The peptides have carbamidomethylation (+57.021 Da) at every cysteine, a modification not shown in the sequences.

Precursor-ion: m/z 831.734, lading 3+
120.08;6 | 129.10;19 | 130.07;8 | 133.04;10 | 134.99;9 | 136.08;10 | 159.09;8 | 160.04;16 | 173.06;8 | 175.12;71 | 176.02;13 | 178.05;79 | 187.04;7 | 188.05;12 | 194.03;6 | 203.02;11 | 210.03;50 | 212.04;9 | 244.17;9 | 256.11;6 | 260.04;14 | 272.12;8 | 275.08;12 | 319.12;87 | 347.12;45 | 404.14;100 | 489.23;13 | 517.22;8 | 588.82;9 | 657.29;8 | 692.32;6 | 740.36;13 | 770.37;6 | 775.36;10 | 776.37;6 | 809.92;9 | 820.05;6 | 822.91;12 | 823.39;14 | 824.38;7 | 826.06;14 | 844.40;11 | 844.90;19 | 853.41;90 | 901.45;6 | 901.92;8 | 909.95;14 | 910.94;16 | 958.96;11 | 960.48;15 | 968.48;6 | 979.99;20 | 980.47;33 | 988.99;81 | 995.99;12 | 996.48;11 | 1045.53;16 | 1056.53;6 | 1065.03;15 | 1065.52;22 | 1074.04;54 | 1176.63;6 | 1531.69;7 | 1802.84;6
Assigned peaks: 133.04: a1, 136.08: imm Y, 159.09: imm W, 175.12: y1, 319.12: a2, 347.12: b2, 404.14: b3, 489.23: a4, 517.22: b4, 657.29: b6-H2O, 740.36: y12(2+), 770.37: b7-H2O, 826.06: parent-NH3(3+), 844.40: y14-H2O(2+), 844.90: y14-NH3(2+), 853.41: y14(2+), 901.45: y15-NH3(2+), 909.95: y15(2+), 960.48: y16(2+), 979.99: y17-H2O(2+), 980.47: y17-NH3(2+), 988.99: y17(2+), 1045.53: y18(2+), 1065.03: y19-H2O(2+), 1065.52: y19-NH3(2+), 1074.04: y19(2+)
Top hit: CWGIGTIPEACPVRGSEEYRR - 0.90
Chemical formula: C106H165N33O33S2
Explained intensity: 63%
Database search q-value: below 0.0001
Source protein: Fibrillin-2 (FBN2, P35556)
Position in protein: 395-415
Protein's organism: Homo sapiens
Residues whose order the peaks leave open: C1-W2, P8-E9, A10-R20

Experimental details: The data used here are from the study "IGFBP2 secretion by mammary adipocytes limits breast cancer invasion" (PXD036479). The sample comes from Homo sapiens. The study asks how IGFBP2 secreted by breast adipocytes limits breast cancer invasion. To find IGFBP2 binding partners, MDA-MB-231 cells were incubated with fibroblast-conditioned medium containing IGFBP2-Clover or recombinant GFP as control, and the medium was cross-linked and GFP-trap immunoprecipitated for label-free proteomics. The digesting enzyme was trypsin. Fragmentation was carried out by HCD, with Q Exactive HF as the instrument.